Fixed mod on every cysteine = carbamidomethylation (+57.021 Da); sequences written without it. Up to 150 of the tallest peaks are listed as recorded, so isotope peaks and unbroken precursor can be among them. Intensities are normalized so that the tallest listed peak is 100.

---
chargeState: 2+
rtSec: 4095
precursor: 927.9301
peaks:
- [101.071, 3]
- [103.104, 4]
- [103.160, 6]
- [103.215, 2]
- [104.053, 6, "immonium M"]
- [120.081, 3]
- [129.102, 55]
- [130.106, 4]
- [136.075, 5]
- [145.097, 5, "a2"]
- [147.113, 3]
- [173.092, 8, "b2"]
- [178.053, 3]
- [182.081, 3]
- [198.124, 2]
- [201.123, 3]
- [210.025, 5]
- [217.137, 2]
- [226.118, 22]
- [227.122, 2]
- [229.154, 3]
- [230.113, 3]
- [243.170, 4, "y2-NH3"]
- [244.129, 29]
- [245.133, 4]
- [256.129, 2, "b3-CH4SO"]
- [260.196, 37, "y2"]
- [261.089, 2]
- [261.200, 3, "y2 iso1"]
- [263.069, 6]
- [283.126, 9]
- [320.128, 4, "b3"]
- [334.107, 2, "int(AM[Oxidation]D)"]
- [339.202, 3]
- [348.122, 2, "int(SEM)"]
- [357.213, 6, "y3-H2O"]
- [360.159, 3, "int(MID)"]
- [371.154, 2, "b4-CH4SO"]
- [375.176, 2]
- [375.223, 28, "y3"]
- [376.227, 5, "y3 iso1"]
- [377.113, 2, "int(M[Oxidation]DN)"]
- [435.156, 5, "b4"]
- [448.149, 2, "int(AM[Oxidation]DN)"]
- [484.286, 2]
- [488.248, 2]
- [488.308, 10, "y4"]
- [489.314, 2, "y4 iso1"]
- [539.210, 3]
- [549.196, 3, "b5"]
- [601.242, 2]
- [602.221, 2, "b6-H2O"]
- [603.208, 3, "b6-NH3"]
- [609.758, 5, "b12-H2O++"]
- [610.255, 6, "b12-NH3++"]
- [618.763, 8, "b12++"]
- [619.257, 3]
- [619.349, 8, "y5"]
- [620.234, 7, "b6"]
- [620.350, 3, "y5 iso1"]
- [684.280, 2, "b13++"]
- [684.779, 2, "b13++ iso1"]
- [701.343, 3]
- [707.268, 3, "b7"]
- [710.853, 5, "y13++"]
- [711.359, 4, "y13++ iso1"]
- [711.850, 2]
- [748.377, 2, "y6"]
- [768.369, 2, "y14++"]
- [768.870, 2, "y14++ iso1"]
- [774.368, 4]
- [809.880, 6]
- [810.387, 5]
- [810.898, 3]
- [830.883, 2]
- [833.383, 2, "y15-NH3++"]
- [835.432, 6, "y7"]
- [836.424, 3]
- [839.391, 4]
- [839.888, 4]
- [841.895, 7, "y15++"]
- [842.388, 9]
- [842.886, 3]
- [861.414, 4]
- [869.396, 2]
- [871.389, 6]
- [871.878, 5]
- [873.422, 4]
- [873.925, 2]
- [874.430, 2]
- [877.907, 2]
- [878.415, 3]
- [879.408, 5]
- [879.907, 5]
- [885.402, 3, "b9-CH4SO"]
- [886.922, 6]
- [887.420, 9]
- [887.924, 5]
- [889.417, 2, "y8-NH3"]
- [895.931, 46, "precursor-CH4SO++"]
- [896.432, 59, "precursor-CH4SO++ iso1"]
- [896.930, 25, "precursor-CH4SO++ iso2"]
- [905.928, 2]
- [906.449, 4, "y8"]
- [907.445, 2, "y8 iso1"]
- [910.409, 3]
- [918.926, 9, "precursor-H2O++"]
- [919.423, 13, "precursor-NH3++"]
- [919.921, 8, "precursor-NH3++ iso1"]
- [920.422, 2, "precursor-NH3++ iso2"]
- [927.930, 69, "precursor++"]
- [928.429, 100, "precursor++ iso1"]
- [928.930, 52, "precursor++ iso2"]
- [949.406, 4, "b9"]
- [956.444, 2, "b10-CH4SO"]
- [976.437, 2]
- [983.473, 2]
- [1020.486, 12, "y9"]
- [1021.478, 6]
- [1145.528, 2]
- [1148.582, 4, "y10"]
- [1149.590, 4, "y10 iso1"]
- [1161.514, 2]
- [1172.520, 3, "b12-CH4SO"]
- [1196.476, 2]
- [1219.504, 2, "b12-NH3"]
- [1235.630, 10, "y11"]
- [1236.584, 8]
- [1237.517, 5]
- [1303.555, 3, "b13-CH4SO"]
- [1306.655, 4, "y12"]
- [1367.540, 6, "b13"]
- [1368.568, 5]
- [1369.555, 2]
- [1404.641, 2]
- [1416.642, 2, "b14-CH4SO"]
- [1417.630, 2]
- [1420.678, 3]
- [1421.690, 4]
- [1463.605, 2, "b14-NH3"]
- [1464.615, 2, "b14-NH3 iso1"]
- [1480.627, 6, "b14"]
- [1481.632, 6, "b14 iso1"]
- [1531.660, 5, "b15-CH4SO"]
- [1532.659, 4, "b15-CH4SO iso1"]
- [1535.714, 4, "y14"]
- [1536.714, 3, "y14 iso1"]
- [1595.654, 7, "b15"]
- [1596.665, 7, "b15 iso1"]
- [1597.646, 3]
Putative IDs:
#1 TAM[Oxidation]DNASKNASEMIDKL (0.99)
Modifications: oxidation on M3
Elemental formula: C74H127N21O30S2
Error: -2.3 ppm
Cleavages seen: 14 of 16
Observed mass: 1853.846 Da
Termini: one end was not made by the enzyme

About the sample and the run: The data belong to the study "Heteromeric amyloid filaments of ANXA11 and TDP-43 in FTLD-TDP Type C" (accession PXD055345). Sampled organism(s): Homo sapiens. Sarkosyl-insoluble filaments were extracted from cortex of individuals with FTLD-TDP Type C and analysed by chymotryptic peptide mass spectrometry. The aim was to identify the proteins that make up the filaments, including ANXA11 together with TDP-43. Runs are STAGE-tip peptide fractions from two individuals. Conditions of this sample: material: prefrontal cortex, sarkosyl-insoluble filament extract; clinical group: FTLD-TDP type C; extract: sarkosyl-insoluble, chymotrypsin digest; fraction: 2. The digesting enzyme was chymotrypsin. For these measurements the instrument was Q Exactive Plus and fragmentation was done by HCD.